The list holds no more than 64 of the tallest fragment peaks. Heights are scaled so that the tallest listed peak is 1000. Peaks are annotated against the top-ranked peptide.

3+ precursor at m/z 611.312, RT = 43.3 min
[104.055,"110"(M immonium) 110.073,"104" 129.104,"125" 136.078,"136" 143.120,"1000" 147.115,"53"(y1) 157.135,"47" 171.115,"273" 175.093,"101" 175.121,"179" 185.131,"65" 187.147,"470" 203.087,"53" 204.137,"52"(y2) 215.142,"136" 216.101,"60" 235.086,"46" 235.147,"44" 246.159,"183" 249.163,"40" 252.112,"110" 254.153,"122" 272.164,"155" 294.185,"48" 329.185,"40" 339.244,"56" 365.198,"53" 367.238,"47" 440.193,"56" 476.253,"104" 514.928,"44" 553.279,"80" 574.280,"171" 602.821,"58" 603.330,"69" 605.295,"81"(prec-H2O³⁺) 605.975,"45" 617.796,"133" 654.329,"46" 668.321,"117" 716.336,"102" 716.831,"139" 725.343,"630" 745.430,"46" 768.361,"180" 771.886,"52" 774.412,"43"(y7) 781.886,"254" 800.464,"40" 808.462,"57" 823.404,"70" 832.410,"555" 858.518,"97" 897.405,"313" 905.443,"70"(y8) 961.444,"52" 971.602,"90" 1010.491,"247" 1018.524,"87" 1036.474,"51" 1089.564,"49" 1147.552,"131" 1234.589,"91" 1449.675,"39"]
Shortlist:
#1 ERINTQNAMENVIN(deam)GK (outside chance)
#2 ERINTQNAMEN(deam)VINGK (outside chance)
The doubt is over which residue is modified.

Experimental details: The sample: material: bacterial cells; medium: meat simulation medium; time: exponential growth phase. Proteolytic enzyme: trypsin. Instrument: Q Exactive HF-X, HCD.